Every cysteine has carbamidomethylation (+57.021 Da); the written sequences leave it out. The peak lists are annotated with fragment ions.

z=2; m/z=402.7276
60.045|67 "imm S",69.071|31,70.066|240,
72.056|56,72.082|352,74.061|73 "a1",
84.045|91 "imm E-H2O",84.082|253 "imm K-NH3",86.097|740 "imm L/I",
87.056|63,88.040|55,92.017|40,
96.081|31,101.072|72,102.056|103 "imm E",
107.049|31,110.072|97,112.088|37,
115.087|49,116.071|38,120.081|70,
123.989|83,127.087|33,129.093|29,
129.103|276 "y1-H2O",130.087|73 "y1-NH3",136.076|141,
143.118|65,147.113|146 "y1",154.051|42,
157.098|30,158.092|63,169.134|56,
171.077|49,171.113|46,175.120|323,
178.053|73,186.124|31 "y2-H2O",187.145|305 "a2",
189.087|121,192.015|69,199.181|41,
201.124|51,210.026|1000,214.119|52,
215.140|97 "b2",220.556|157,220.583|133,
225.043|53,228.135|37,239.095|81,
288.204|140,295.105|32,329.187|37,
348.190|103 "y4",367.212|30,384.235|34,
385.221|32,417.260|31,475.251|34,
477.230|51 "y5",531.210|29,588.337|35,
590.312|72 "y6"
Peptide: TLIESGGK 80% / ITITNDK 15%
The fragments do not clearly separate these candidates.

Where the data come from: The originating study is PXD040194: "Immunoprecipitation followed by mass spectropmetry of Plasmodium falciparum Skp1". Species of origin: Plasmodium falciparum 3D7. enzyme=trypsin. The peptide ions were fragmented by HCD; the mass spectrometer was Q Exactive HF.